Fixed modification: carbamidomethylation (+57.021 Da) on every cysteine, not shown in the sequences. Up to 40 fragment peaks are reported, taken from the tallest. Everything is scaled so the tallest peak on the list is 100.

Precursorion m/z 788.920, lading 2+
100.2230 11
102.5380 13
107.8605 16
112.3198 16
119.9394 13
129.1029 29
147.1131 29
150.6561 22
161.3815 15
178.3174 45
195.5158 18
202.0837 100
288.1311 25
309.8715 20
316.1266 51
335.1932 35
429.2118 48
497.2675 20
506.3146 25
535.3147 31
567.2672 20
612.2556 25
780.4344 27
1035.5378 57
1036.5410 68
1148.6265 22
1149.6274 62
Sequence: NSNIIGGSADLTVSTK
ID confidence: 90%
Mods: none; Molecular formula: C65H113N19O26; Intensity explained: 57%; Cleavages seen: 7 of 15; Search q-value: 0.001; Observed mass: 1575.825 Da; Stretches of unproven order: N1-S2, G6-L11, T12-V13, S14-T15
Interpreted peaks: 147.1131 is y1; 335.1932 is y3; 535.3147 is y5; 1035.5378 is y11; 1148.6265 is y12; 202.0837 is b2; 316.1266 is b3; 429.2118 is b4; 129.1029 is y1-H2O; 288.1311 is a3; 1036.5410 is y11 isotope

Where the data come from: Digestion: trypsin. Setup: Orbitrap Fusion Lumos, HCD.